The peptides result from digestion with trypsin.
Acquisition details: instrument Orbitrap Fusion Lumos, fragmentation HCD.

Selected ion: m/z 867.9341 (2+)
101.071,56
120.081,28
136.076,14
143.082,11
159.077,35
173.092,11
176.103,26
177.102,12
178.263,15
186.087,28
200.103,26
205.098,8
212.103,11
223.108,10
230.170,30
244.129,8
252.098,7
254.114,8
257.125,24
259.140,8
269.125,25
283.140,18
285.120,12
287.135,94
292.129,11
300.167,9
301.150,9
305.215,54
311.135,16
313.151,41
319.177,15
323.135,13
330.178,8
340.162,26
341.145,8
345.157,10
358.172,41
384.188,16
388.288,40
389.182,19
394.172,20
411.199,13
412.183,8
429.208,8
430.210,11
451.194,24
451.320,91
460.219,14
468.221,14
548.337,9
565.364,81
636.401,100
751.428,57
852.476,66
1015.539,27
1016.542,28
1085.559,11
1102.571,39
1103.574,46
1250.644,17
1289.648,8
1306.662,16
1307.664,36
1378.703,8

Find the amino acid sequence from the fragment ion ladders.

At charge 2+, a precursor m/z of 867.9341 gives a neutral mass of 1733.854 Da.

y series | from C-terminus | start H2O + H+ (19.018):
y1 451.320: +432.302 = K(+304.21)
y2 565.364: +114.044 = N
y3 636.401: +71.037 = A
y4 751.428: +115.027 = D
y5 852.476: +101.048 = T
y6 1015.539: +163.063 = Y
y7 1102.571: +87.032 = S
y9 1306.662: +204.091 = a gap (could be F + G, in either order)
What is left from the last y ion to MH+: 428.20 = a gap of unknown composition

The b-ion series, read from the N-terminus, with a start of 1.007 (one proton):
b2 159.077: +158.070 = a gap (could be A + S, or G + T, in either order)
b3 287.135: +128.058 = Q
b4 358.172: +71.037 = A
b5 429.208: +71.036 = A

Putting the steps together: [gap 158.070]QAA[gap 204.091]SYTDANK(tmtpro). This is not a full sequence.

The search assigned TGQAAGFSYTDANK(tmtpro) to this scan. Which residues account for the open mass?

- TG: calculated 158.069, observed 158.070
- GF: calculated 204.090, observed 204.091
Its calculated mass is 1733.855 Da, and the precursor gives 1733.854.

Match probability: 0.99
Annotation: y3 = 636.401; b3 = 287.135; y1 = 451.320; y2 = 565.364; y5 = 852.476; y4 = 751.428; Q immonium = 101.071; intact tag = 305.215; y7 isotope = 1103.574; b4 = 358.172; y7 = 1102.571; b2 = 159.077; y6 isotope = 1016.542; F immonium = 120.081; GQ internal = 186.087; y6 = 1015.539; b4-H2O = 340.162; QA internal = 200.103; b3-H2O = 269.125; GQA internal = 257.125; y9 = 1306.662; b6-H2O = 468.221; Y immonium = 136.076; b5-H2O = 411.199; GF-CO internal = 177.102; AA internal = 143.082; GFS internal = 292.129; y2-NH3 = 548.337; b5 = 429.208; GF internal = 205.098; a4 = 330.178; a3 = 259.140; b4-NH3 = 341.145; b5-NH3 = 412.183